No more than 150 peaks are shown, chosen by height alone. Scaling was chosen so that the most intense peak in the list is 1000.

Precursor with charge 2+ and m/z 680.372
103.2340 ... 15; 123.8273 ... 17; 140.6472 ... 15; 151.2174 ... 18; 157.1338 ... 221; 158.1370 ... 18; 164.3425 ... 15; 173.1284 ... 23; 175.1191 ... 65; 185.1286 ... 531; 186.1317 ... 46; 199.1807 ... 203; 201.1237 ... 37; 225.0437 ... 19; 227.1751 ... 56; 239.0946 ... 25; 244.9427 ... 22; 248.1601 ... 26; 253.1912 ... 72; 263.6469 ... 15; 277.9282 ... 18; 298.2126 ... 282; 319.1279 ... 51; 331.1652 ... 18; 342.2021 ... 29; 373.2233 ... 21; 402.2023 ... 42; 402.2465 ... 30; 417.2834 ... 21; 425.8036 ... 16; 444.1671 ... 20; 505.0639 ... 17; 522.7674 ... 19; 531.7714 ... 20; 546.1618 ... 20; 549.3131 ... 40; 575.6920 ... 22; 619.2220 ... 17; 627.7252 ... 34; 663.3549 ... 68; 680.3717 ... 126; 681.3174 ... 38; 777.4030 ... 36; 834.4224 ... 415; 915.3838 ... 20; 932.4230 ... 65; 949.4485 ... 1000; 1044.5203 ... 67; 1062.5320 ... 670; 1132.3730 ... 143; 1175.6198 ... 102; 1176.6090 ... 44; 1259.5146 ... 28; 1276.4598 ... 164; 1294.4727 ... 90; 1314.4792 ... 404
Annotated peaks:
175.1191: y1
402.2465: y3
549.3131: y4
663.3549: y5
777.4030: y6
834.4224: y7
949.4485: y8
1062.5320: y9
531.7714: y9(2+)
1175.6198: y10
185.1286: b2
298.2126: b3
932.4230: y8-17
1044.5203: y9-18
522.7674: y9-18(2+)
157.1338: a2
680.3717: parent(2+)
199.1807: internal LI-28
227.1751: internal LI
342.2021: internal IID
158.1370: a2 M+1
186.1317: b2 M+1
Hits:
1) ALIIDGNNFNLR, probability 0.99
Molecular formula: C60H98N18O18
Calculated monoisotopic mass: 1358.7306 Da
Protein match: Putative Surface associated S-layer protein (NCAV_0187, A0A2K5AP30)
Protein's organism: Candidatus Nitrosocaldus
Cleavage: one end was not made by the enzyme

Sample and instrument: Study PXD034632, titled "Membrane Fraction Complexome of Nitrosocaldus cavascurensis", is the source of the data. This sample is of Candidatus Nitrosocaldus cavascurensis origin. The study investigates the subunit composition of the archaeal ammonia monooxygenase (AMO) complex using blue-native PAGE complexome profiling of membrane protein complexes. This dataset covers the thermophilic ammonia-oxidizing archaeon Nitrosocaldus cavascurensis, grown as a bioreactor batch culture; selected gel bands from one membrane preparation were analysed by mass spectrometry. The proteins had been digested by trypsin. Mass spectrometer: Q Exactive HF. These are deconvoluted peaks, so an ion of higher charge, the precursor included, can appear at its 1+ m/z.